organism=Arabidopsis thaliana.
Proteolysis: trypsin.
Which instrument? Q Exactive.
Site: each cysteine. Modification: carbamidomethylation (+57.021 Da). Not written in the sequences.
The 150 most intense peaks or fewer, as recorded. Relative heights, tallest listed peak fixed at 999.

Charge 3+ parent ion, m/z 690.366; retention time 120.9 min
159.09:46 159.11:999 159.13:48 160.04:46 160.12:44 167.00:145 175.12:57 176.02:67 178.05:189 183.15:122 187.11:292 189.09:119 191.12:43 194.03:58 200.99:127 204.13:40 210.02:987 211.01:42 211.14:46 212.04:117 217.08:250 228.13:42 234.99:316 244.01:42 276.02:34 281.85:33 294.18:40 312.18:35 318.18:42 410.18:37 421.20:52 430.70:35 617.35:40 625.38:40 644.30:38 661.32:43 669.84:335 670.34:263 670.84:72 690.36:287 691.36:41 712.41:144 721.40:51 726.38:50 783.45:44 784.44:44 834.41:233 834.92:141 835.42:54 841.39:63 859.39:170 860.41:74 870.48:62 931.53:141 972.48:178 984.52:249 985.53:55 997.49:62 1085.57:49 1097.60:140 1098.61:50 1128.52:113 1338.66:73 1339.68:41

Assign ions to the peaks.
y1 +R = 175.12, y2 +H = 312.18, y5 +SLL = 625.38, y6 +S = 712.41, y7 +A = 783.45, y8 +S = 870.48, y9 +N = 984.52, y10 +I = 1097.60, b6 = 644.30, b8 +QS = 859.39, b9 +I = 972.48, b10 +I = 1085.57, b8-H2O = 841.39, b8-H2O^2 = 421.20, b13-H2O = 1339.68, p^3 = 690.36, y7+i = 784.44, y9+i = 985.53, y10+i = 1098.61

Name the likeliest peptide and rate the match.
1) ATREDAQSIINSASSLLHR 0.99

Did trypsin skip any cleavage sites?
1, on the C-terminal side of R3.

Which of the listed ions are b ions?
b6, b8, b9 and b10.